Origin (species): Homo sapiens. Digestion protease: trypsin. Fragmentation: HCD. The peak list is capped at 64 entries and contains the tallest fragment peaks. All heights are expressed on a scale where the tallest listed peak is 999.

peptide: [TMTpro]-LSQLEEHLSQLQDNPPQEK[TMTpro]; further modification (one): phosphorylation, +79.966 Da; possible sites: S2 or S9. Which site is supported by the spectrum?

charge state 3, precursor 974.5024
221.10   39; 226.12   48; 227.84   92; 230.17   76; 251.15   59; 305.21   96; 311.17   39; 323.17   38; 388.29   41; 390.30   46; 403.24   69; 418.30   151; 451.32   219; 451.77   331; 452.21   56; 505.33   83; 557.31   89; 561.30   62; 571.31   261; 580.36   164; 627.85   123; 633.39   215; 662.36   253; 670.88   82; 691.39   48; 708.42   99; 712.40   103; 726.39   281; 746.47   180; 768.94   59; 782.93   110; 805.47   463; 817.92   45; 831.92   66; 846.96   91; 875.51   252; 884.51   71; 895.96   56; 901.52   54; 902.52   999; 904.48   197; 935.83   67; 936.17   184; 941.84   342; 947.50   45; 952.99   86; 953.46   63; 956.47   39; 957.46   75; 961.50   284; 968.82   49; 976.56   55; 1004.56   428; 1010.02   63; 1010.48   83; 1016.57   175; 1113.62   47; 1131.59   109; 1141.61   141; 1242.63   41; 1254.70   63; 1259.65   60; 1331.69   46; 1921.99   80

The modification resides on S9; written in full, [TMTpro]-LSQLEEHLS[Phospho]QLQDNPPQEK[TMTpro]. Fits S9, not S2: b7++ at 571.31, b5 at 875.51 and b6 at 1004.56.

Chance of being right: 99%
Fragment ions:
internal-PQ 226.12
internal-HL 251.15
intact tag 305.21
internal-PPQ 323.17
a1 390.30
y4++ 403.24
b1 418.30
y1 451.32
y5++ 451.77
internal-PPQE 452.21
b2 505.33
b7++ 571.31
y2 580.36
b8++ 627.85
b3 633.39
b9-H3PO4++ 662.36
y3-NH3 691.39
y3 708.42
b10-H3PO4++ 726.39
b4 746.47
b11-H3PO4++ 782.93
y4 805.47
b11++ 831.92
b12-H3PO4++ 846.96
b5 875.51
y5-H2O 884.51
b12++ 895.96
y5 902.52
b13-H3PO4++ 904.48
prec-H3PO4+++ 941.84
b13++ 953.46
b14-H3PO4++ 961.50
prec-NH3+++ 968.82
a6 976.56
b6 1004.56
b15-H3PO4++ 1010.02
b14++ 1010.48
y6 1016.57
a7 1113.62
y7 1131.59
b7 1141.61
y8-NH3 1242.63
b8 1254.70
y8 1259.65
b14-H3PO4 1921.99